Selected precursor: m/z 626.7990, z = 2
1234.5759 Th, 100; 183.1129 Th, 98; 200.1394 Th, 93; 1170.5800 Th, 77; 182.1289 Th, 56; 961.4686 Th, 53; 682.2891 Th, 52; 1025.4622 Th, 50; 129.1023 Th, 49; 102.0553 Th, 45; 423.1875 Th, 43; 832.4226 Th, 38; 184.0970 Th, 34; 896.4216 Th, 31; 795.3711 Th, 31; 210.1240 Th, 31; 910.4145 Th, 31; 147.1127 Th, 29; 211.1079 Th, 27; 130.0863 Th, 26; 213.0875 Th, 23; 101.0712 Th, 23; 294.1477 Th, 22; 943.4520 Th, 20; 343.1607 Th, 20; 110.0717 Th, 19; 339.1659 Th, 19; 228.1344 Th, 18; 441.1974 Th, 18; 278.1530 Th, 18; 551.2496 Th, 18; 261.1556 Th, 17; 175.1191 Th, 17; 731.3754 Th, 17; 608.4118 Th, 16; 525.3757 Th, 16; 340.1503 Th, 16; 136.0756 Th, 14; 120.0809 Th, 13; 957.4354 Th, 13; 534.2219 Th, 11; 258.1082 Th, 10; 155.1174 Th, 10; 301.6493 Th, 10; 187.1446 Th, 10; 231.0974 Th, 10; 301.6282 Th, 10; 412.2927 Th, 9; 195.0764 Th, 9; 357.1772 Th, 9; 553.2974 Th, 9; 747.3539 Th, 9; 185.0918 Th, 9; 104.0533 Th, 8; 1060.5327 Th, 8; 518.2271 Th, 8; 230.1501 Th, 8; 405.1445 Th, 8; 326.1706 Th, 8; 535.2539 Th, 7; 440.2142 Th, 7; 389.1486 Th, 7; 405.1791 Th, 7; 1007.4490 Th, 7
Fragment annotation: 200.1394 a2; 961.4686 y8-64; 682.2891 y5; 1025.4622 y8; 129.1023 y1-18; 102.0553 imm E; 423.1875 y3; 832.4226 y7-64; 896.4216 y7; 795.3711 y6; 210.1240 b2-18; 147.1127 y1; 211.1079 b2-17; 130.0863 y1-17; 101.0712 a1; 294.1477 y2; 339.1659 b3-18; 228.1344 b2; 441.1974 b4-17; 551.2496 y4; 731.3754 y6-64; 340.1503 b3-17; 534.2219 y4-17; 357.1772 b3; 553.2974 b5-18; 104.0533 imm M; 1060.5327 y9-64; 230.1501 y2-64; 405.1445 int QEM(ox); 440.2142 b4-18; 389.1486 int MQE; 405.1791 y3-18; 1007.4490 y8-18
Match: QVETLMQEM(ox)K (confidence 95%)
Modifications: oxidation on M9 | Chemical formula: C51H89N13O19S2 | Backbone bonds with an ion: 8 of 9 | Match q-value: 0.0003 | Precursor neutral mass: 1251.583 Da

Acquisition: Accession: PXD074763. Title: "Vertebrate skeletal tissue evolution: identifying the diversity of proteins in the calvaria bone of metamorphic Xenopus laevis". The sample originates from Xenopus laevis. Recorded for this sample: material: calvaria bone (frontoparietal); time: stage NF60 (metamorphic tadpole). Cleaved with trypsin. The data come from Q Exactive HF-X. These are deconvoluted peaks, so an ion of higher charge, the precursor included, can appear at its 1+ m/z.